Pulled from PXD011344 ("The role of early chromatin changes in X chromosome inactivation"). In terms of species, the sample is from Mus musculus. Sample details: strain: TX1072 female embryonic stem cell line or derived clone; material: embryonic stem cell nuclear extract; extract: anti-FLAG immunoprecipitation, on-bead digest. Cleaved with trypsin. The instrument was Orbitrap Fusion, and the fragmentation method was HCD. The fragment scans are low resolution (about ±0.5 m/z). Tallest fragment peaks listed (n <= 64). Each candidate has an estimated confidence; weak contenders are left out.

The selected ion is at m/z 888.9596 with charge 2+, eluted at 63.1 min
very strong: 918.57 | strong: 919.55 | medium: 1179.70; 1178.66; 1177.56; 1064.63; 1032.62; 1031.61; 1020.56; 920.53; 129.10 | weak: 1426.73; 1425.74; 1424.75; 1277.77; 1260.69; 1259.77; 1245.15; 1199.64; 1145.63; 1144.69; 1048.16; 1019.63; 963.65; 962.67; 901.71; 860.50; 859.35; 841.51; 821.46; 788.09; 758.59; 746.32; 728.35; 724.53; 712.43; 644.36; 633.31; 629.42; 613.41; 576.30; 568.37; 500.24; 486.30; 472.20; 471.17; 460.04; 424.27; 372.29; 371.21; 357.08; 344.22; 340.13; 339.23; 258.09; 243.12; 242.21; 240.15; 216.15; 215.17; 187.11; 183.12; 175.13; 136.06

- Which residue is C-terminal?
  Arginine, i.e. R.

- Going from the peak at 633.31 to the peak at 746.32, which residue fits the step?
  The step is 113.01; leucine or isoleucine (L/I) has residue mass 113.08 and matches it.

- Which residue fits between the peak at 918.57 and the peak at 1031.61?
  The gap amounts to 113.04; the matching residue is leucine or isoleucine (L/I) at residue mass 113.08.

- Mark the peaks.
  175.13 y1, 216.15 b3, 344.22 b5, 460.04 y10 2+, 500.24 b7-H2O, 568.37 y6, 633.31 b8, 724.53 y8, 728.35 b9-H2O, 746.32 b9, 821.46 y9, 841.51 b10-H2O, 859.35 b10, 918.57 y10, 919.55 y10 M+1, 1031.61 y11, 1032.62 y11 M+1, 1144.69 y12, 1145.63 y12 M+1, 1259.77 y13, 1260.69 y13 M+1

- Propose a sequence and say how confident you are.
  GSAGACADLLPPGVGPAPAR
Posterior probability: 0.99

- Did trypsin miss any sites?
  None.

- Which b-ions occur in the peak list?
  b3, b5, b8, b9 and b10.

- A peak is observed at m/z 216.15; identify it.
  m/z: 216.15 | Ion: b3 | Description: the first 3 residues (GSA), charge 1+

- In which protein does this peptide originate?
  Wilms tumor protein 1-interacting protein (Wtip, Q7TQJ8), residues 120 to 139.